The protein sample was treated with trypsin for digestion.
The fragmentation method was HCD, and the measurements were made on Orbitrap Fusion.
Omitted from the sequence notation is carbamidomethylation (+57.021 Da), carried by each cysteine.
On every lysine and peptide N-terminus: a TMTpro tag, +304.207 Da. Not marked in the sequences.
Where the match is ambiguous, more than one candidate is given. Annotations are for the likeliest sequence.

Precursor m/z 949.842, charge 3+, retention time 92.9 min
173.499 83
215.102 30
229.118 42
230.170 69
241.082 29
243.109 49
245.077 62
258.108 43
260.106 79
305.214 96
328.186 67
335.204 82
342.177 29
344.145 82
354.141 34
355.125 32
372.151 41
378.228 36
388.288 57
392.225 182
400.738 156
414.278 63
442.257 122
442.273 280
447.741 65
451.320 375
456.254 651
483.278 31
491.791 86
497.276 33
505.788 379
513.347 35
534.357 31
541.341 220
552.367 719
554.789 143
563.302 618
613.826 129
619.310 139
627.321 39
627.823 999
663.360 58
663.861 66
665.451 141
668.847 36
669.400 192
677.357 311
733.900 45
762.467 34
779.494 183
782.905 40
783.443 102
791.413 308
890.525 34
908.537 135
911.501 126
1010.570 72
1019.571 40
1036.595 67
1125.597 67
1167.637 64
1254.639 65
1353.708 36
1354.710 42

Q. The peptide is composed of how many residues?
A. Residues: 19.

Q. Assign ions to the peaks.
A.
451.320,y1
552.367,y2
665.451,y3
779.494,y4
908.537,y5
1036.595,y6
1167.637,y7
442.273,b1
541.341,b2
669.400,b3
335.204,b3^2
783.443,b4
392.225,b4^2
911.501,b5
456.254,b5^2
1010.570,b6
505.788,b6^2
1125.597,b7
563.302,b7^2
1254.639,b8
627.823,b8^2
1353.708,b9
677.357,b9^2
733.900,b10^2
791.413,b11^2
534.357,y2-18
762.467,y4-17
890.525,y5-18
1019.571,y6-17
447.741,b5-17^2
497.276,b6-17^2
554.789,b7-17^2
619.310,b8-17^2
668.847,b9-17^2
782.905,b11-17^2
414.278,a1
513.347,a2
215.102,internal-VD
229.118,internal-EV
243.109,internal-QN
245.077,internal-DE
258.108,internal-QE
260.106,internal-MQ
328.186,internal-VID
342.177,internal-VQN
344.145,internal-VDE
354.141,internal-QEN-18
372.151,internal-QEN
305.214,intact tag
1354.710,b9 13C

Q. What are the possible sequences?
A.
- HVQNQVDEVIDVMQENITK: 99%

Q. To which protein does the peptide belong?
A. Vesicle-associated membrane protein 4 (Vamp4, A0ABK0M2V9), residues 55 to 73.